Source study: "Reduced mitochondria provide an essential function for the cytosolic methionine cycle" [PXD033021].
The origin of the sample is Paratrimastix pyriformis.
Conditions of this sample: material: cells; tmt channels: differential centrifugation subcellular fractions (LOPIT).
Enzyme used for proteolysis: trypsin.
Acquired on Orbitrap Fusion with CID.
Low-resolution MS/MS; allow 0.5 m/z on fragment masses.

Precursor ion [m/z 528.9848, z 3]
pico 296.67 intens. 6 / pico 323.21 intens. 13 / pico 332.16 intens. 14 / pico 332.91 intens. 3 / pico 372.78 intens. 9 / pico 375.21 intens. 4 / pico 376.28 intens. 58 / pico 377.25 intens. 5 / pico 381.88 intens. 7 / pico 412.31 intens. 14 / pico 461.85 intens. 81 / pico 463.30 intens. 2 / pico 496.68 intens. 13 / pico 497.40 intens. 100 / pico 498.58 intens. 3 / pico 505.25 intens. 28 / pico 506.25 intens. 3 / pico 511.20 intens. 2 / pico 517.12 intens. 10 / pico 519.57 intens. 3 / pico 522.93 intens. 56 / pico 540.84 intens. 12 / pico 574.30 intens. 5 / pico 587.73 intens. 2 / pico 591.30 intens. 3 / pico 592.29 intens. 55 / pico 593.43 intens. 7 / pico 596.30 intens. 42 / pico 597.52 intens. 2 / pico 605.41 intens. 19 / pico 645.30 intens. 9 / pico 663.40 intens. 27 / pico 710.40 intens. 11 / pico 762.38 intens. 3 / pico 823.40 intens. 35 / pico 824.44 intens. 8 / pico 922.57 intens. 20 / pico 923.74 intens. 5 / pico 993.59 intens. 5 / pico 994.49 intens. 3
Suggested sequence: [TMT6plex]-LFGYLVASEK[TMT6plex]
Confidence: 99%
Modified residues: a TMT 6/10/11-plex tag on the N-terminus and a TMT 6/10/11-plex tag on K10 | Formula: C70[13C]8H123N13[15N]2O19 | Monoisotopic mass: 1583.9329 Da | Error: -0.2 ppm | Share of listed intensity explained: 91% | Cleavages seen: 6 of 9 | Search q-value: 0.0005 | Measured neutral mass: 1583.933 Da | Residues the ladder does not order: L1-Y4
Identified fragments: 296.67 -> y3(2+) | 332.16 -> y4(2+) | 372.78 -> y5-H2O(2+) | 376.28 -> y1 | 377.25 -> y1+i | 381.88 -> y5(2+) | 412.31 -> b5(2+) | 461.85 -> b6(2+) | 497.40 -> b7(2+) | 505.25 -> y2 | 506.25 -> y2+i | 522.93 -> precursor-H2O(3+) | 540.84 -> b8(2+) | 574.30 -> y3-H2O | 592.29 -> y3 | 593.43 -> y3+i | 596.30 -> b9-H2O(2+) | 605.41 -> b9(2+) | 645.30 -> y4-H2O | 663.40 -> y4 | 710.40 -> b4 | 762.38 -> y5 | 823.40 -> b5 | 824.44 -> b5+i | 922.57 -> b6 | 923.74 -> b6+i | 993.59 -> b7 | 994.49 -> b7+i